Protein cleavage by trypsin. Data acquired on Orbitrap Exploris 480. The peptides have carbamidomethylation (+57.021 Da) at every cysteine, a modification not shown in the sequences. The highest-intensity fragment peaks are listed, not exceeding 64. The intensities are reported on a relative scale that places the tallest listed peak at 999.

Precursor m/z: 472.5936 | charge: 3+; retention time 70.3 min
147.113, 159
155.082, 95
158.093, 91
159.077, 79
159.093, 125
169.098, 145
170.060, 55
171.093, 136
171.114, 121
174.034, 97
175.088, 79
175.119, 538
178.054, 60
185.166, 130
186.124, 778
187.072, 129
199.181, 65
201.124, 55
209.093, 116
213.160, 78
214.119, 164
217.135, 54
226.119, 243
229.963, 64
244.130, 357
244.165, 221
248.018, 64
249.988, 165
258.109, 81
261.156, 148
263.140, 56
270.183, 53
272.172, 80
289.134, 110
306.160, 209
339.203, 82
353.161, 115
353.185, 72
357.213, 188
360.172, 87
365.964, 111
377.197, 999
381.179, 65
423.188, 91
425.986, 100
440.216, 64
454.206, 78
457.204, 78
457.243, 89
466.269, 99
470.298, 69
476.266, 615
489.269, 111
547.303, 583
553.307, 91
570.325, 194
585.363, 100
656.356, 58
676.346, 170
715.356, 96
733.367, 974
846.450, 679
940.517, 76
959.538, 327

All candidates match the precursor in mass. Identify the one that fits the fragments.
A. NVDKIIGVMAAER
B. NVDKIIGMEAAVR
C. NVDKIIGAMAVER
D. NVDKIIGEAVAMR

D, NVDKIIGEAVAMR.

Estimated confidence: secure
Explained peaks: {"y1+": 175.119, "y2+": 306.160, "y3+": 377.197, "y4+": 476.266, "y5+": 547.303, "y6+": 676.346, "y7+": 733.367, "y8+": 846.450, "y9+": 959.538, "b2+": 214.119, "b4+": 457.243, "b5+": 570.325, "b9+": 940.517, "y1-NH3+": 158.093, "y2-NH3+": 289.134, "y3-NH3+": 360.172, "y7-H2O+": 715.356, "b4-NH3+": 440.216, "a2+": 186.124, "GE-CO internal": 159.077, "IG internal": 171.114, "GE internal": 187.072, "DK internal": 244.130, "GEA internal": 258.109, "DKI internal": 357.213, "DKII internal": 470.298}